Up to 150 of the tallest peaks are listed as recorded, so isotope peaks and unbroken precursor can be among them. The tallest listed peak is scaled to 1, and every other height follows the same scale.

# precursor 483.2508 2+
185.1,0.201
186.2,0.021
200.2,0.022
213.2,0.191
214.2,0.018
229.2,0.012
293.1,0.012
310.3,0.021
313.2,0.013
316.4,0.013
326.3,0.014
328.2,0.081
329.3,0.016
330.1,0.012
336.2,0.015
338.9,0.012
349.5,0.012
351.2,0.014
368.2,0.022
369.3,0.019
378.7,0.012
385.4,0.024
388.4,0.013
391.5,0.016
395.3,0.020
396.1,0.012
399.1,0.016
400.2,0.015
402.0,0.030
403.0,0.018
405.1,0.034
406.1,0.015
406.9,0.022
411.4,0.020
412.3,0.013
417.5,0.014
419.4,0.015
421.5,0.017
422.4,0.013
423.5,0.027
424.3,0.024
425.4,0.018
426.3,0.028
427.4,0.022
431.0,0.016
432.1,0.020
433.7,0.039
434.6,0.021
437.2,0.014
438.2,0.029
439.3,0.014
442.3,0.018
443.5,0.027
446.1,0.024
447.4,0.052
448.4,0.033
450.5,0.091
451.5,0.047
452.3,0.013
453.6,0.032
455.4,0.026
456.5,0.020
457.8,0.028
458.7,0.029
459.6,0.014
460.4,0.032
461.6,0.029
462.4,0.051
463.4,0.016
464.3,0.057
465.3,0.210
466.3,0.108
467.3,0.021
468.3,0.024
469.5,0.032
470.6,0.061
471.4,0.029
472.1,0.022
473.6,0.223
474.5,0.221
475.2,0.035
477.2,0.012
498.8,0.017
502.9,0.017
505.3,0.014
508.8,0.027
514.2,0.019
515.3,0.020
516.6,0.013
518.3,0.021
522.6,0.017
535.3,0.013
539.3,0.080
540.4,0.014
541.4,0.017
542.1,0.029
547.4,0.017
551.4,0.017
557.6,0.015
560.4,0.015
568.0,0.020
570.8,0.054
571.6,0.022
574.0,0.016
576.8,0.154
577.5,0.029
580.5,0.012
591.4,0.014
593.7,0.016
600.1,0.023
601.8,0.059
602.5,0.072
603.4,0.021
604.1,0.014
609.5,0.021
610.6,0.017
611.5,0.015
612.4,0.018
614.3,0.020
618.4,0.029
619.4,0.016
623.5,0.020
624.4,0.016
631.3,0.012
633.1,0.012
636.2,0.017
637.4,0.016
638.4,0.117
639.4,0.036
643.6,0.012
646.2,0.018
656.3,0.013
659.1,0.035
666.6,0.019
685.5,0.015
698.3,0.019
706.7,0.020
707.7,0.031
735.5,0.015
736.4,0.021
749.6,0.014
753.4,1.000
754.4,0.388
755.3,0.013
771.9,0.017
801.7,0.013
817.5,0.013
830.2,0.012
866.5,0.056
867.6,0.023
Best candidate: VLDVDNYK
Estimated confidence: 99%
Other contenders: none in contention
Chemical formula: C43H68N10O15
Bond coverage: 5 of 7
Observed mass: 964.487 Da
Stretches of unproven order: N6-K8
Assignments: 185.1 -> a(2) | 213.2 -> b(2) | 328.2 -> b(3) | 424.3 -> y(3) | 539.3 -> y(4) | 540.4 -> y(4) isotope | 638.4 -> y(5) | 736.4 -> y(6)-NH3 | 753.4 -> y(6) | 754.4 -> y(6) isotope | 866.5 -> y(7) | 867.6 -> y(7) isotope

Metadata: The origin of the sample is Clostridioides difficile 050-P50-2011. Sample details: material: cells (cytoplasmic proteome); genotype: wild type; treatment: low iron; dose: 0.2 µM iron; time: exponential growth phase; medium: Clostridium difficile minimal medium (CDMM). Enzyme used for proteolysis: trypsin. Acquired on LTQ Orbitrap Elite with CID. MS2 resolution: low (0.5 m/z tolerance).